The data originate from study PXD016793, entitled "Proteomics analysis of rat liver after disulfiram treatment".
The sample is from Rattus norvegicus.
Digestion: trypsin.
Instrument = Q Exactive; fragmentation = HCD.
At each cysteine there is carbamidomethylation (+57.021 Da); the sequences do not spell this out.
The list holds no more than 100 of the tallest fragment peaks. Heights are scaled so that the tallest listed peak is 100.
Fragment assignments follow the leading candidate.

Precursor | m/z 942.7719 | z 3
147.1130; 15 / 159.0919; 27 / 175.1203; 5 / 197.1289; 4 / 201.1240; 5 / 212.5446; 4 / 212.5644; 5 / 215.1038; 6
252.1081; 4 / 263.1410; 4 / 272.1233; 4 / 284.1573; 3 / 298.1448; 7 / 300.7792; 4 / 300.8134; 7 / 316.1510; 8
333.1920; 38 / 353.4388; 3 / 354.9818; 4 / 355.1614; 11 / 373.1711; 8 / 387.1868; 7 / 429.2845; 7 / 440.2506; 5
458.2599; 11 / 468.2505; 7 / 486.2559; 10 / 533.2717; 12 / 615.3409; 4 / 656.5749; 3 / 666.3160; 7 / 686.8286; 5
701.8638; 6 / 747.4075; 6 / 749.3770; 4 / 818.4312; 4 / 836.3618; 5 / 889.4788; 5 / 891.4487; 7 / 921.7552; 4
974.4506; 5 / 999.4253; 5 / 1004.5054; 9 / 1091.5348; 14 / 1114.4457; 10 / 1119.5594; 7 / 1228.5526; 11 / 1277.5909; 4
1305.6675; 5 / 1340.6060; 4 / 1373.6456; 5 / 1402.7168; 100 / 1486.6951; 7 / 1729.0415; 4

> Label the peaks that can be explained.
y(1)+ (147.1130), imm(W) (159.0919), b(2)+ (215.1038), b(3)+ (316.1510), y(2)+ (333.1920), y(4)+ (533.2717), b(6)+ (666.3160), y(13)++ (686.8286), y(6)+ (747.4075), y(8)+ (889.4788), b(9)+ (999.4253), y(9)+ (1004.5054), y(10)+ (1091.5348), b(10)+ (1114.4457), b(12)+ (1340.6060), y(14)+ (1486.6951)

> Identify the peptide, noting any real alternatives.
VDTVNHM[+15.9949]ADDLINSGHSDAATIAEWK
Confidence: 0.99